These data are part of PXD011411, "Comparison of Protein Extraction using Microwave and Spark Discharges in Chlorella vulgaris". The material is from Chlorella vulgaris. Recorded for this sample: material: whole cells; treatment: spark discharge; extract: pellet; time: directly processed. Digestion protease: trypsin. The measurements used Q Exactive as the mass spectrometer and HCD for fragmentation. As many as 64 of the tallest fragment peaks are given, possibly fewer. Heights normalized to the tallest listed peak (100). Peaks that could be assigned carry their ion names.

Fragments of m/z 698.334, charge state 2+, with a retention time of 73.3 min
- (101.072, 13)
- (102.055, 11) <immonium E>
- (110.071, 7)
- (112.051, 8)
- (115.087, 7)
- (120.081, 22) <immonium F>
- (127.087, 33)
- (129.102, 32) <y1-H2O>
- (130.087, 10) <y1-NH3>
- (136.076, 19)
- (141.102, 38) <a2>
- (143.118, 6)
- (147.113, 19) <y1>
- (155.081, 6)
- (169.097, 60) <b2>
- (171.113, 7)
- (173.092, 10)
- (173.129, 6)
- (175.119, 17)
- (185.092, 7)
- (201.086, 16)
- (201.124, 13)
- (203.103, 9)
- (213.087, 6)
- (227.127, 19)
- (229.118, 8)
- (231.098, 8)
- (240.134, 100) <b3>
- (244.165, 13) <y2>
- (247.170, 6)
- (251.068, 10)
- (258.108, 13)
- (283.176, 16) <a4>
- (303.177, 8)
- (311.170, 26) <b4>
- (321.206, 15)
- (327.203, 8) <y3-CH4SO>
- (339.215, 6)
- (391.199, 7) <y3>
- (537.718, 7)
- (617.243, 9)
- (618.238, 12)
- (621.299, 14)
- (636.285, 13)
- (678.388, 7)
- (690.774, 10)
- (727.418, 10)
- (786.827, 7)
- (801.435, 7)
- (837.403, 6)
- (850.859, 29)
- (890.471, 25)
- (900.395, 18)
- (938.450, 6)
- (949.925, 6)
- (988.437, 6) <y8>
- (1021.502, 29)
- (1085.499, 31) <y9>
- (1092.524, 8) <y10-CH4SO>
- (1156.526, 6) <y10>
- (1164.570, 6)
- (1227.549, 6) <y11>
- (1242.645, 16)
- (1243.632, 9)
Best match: PAAAPSFSFEM[+15.9949]PK (almost certain, 99%)
PTMs: oxidation on M11 | Theoretical neutral mass: 1394.6540 Da | Share of listed intensity explained: 44% | Cleavages seen: 7 of 12 | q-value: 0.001 | Protein match: Uncharacterized protein (D9Q98_008305, A0A9D4TGG3) | Residues: 199-211 | Residues whose order the peaks leave open: P1-A2, S6-E10